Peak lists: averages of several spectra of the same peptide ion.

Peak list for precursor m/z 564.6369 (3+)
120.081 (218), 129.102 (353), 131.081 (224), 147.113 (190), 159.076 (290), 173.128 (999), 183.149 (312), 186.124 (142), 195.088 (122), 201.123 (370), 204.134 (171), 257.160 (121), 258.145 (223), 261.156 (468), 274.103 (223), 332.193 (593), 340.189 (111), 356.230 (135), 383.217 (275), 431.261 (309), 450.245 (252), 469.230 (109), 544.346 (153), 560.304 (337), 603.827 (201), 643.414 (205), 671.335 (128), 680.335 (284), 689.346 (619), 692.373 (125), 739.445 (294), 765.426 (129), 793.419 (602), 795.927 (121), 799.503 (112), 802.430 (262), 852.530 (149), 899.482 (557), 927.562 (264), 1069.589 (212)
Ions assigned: 147.113 [y1+] | 204.134 [y2+] | 261.156 [y3+] | 131.081 [y3++] | 332.193 [y4+] | 431.261 [y5+] | 560.304 [y6+] | 689.346 [y7+] | 802.430 [y8+] | 899.482 [y9+] | 450.245 [y9++] | 1069.589 [y11+] | 603.827 [y12++] | 795.927 [y16++] | 159.076 [b2+] | 274.103 [b3+] | 680.335 [b7+] | 793.419 [b8+] | 129.102 [y1-H2O+] | 186.124 [y2-H2O+] | 671.335 [y7-H2O+] | 765.426 [a8+] | 195.088 [internal HG] | 340.189 [internal PLE] | 469.230 [internal PLEE]
What it could be:
  TGDVIHGLPLEEVAGGK (0.99)
Modifications: none
Elemental formula: C74H122N20O25
Calculated monoisotopic mass: 1690.8890 Da
Organism: Escherichia coli
Order not shown by the fragments: V4-I5

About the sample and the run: organism=Escherichia coli. The method of fragmentation was HCD.